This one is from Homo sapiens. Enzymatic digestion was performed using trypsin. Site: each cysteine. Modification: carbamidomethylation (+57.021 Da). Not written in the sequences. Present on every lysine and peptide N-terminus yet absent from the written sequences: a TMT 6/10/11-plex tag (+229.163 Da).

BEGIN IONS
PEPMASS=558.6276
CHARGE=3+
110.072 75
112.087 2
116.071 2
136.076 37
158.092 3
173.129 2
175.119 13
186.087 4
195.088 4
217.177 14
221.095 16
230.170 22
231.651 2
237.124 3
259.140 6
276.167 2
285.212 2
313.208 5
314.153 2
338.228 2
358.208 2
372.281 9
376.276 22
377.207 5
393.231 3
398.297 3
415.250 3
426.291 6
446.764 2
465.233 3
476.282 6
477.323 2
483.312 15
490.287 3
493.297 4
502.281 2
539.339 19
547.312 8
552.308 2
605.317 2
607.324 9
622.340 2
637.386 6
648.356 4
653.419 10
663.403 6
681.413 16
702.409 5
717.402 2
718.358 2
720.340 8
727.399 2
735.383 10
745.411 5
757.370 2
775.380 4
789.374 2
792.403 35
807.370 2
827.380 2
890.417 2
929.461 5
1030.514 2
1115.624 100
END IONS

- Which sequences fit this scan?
  M[+15.9949]IGPTHGQMTVTR
P(correct): 99%

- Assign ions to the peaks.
  - y1, 175.119
- y2, 276.167
- y4, 476.282
- y5, 607.324
- y6, 735.383
- y7, 792.403
- y8, 929.461
- y8++, 465.233
- y9, 1030.514
- b1, 377.207
- b2, 490.287
- b3, 547.312
- b5, 745.411
- y1-NH3, 158.092
- y2-NH3, 259.140
- y3-NH3, 358.208
- y6-NH3, 718.358
- y7-NH3, 775.380
- b2-CH4SO, 426.291
- b3-CH4SO, 483.312
- b5-CH4SO, 681.413
- b5-H2O, 727.399
- imm H, 110.072
- imm R-NH3, 112.087
- cleaved tag, 230.170

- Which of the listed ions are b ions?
  b1, b2, b3 and b5.

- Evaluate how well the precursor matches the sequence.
  The calculated m/z equals 558.6270; accordingly, the error equals +1.1 ppm.